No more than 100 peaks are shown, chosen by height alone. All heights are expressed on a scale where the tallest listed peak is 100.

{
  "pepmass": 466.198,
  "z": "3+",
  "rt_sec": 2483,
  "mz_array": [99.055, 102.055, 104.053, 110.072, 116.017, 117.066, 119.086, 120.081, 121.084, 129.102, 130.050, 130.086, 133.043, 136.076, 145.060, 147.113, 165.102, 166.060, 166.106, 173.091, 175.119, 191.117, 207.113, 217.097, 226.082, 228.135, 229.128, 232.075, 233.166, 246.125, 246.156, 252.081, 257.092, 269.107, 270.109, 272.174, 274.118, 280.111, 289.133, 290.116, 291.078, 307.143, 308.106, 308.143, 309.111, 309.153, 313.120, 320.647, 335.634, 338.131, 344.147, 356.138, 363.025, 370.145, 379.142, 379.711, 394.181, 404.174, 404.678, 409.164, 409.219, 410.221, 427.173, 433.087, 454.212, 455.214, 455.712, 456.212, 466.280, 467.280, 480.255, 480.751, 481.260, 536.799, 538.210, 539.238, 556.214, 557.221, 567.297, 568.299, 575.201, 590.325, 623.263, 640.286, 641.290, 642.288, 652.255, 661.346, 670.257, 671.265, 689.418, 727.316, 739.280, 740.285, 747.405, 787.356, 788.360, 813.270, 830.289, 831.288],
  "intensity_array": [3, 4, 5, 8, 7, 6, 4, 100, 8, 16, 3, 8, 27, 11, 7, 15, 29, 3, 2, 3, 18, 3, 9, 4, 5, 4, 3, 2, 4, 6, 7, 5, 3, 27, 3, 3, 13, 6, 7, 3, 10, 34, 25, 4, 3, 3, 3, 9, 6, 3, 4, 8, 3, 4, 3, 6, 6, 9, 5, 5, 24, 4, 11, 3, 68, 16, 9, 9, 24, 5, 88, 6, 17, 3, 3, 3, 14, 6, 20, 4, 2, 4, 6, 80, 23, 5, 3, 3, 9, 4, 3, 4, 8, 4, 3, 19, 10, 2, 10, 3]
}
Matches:
1) MHSAENC(+57.02)IFC(+57.02)K | 99%
PTMs: carbamidomethylation on C7 and carbamidomethylation on C10 | Chemical formula: C57H89N17O18S3 | Calculated mass: 1395.5734 Da | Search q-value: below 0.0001 | Protein match: Hit-family hydrolase (BATR1942_02645, A0ABM5LU96) | Location: 1-11 | Organism: Bacillus atrophaeus | Observed mass: 1395.572 Da
Interpreted peaks:
| m/z | ion |
|---|---|
| 147.113 | y1+ +K |
| 307.143 | y2+ +C(+57.02) |
| 454.212 | y3+ +F |
| 567.297 | y4+ +I |
| 727.316 | y5+ +C(+57.02) |
| 269.107 | b2+ +MH |
| 356.138 | b3+ +S |
| 427.173 | b4+ +A |
| 556.214 | b5+ +E |
| 670.257 | b6+ +N |
| 335.634 | b6++ |
| 830.289 | b7+ +C(+57.02) |
| 129.102 | y1-H2O+ |
| 130.086 | y1-NH3+ |
| 289.133 | y2-H2O+ |
| 290.116 | y2-NH3+ |
| 338.131 | b3-H2O+ |
| 409.164 | b4-H2O+ |
| 538.210 | b5-H2O+ |
| 652.255 | b6-H2O+ |
| 813.270 | b7-NH3+ |
| 102.055 | immonium E |
| 104.053 | immonium M |
| 110.072 | immonium H |
| 120.081 | immonium F |
| 133.043 | immonium C(cam) |
| 121.084 | immonium F iso1 |
| 270.109 | b2+ iso1 |
| 308.143 | y2+ iso1 |
| 455.214 | y3+ iso1 |
| 557.221 | b5+ iso1 |
| 568.299 | y4+ iso1 |
| 671.265 | b6+ iso1 |
| 831.288 | b7+ iso1 |
Probably co-isolated: GSFC(+57.02)AYAR [z=2] - b2+ 145.060, y1+ 175.119, y2+ 246.156, y3+ 409.219, y4+ 480.255, y5+ 640.286, y6+ 787.356

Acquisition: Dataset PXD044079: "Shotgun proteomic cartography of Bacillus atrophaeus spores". Source organism: Bacillus atrophaeus ATCC 9372. The sample: strain: ATCC 9372; material: spores; extract: SDS-PAGE single band, trypsin digest. Peptides were produced with trypsin as the protease. The mass spectrometer used for acquisition was Q Exactive HF.